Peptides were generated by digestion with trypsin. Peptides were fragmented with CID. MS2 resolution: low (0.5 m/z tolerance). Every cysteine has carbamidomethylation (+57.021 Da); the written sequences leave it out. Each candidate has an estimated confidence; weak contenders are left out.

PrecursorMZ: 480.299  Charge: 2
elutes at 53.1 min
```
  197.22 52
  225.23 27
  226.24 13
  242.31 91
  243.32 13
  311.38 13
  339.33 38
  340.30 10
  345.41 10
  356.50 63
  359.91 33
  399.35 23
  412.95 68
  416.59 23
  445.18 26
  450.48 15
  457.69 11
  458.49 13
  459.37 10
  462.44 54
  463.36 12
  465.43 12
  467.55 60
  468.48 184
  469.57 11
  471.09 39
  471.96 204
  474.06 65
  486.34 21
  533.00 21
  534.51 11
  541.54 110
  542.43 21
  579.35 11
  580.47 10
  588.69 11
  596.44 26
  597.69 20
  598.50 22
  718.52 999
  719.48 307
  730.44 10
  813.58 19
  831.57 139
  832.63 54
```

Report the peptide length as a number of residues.
8 residues long.

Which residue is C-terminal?
K, lysine.

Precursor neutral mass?
958.583 Da, the result of (m/z minus 1.00728) times 2.

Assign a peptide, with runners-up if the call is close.
KIPFEVVK
Chance of being right: 99%

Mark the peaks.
[(718.52, "y6"), (719.48, "y6 iso1"), (468.48, "b4-18"), (831.57, "y7"), (242.31, "b2"), (832.63, "y7 iso1"), (339.33, "b3"), (359.91, "y6(2+)"), (225.23, "b2-17"), (598.50, "b5-17"), (486.34, "b4"), (469.57, "b4-18 iso1")]

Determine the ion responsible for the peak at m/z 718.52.
m/z 718.52, ion y6, the last 6 residues (PFEVVK), charge 1+.

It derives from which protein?
Proteasome subunit beta (CGI_10011558, K1PVF6), residues 257 to 264.

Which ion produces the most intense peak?
That peak, m/z 718.52, is y6: the last 6 residues (PFEVVK), charge 1+.

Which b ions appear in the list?
b2, b3 and b4.